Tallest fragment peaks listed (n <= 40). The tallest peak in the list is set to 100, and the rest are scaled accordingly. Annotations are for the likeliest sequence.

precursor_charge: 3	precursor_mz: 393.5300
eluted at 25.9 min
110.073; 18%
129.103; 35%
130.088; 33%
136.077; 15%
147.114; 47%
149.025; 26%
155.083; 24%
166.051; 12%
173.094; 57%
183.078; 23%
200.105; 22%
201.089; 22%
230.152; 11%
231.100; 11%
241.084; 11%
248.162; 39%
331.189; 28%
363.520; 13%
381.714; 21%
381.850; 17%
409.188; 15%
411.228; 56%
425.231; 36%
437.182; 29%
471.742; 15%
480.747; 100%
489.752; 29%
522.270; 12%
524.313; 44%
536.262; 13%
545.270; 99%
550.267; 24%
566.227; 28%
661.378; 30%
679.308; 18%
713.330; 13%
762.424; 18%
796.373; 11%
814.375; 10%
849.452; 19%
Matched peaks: y1 at 147.114; y2 at 248.162; y3 at 411.228; y4 at 524.313; y5 at 661.378; y5 2+ at 331.189; y6 at 762.424; y6 2+ at 381.714; y7 at 849.452; y7 2+ at 425.231; y8 2+ at 489.752; b2 at 201.089; y1-H2O at 129.103; y1-NH3 at 130.088; y2-H2O at 230.152; y8-H2O 2+ at 480.747; y9-H2O 2+ at 545.270; b2-H2O at 183.078; a2 at 173.094; imm(H) at 110.073; imm(Y) at 136.077
Best hit: AQ[+0.9840]ESTHIYTK
Estimated confidence: fair
Also possible: AQESTHIYTK isolated at M+1, speculative
Protein: Sulfite oxidase, mitochondrial (SUOX, P51687) | Protein positions: 78-87 | Observed mass: 1177.568 Da

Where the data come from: In terms of species, the sample is from Homo sapiens. Acquired with HCD fragmentation.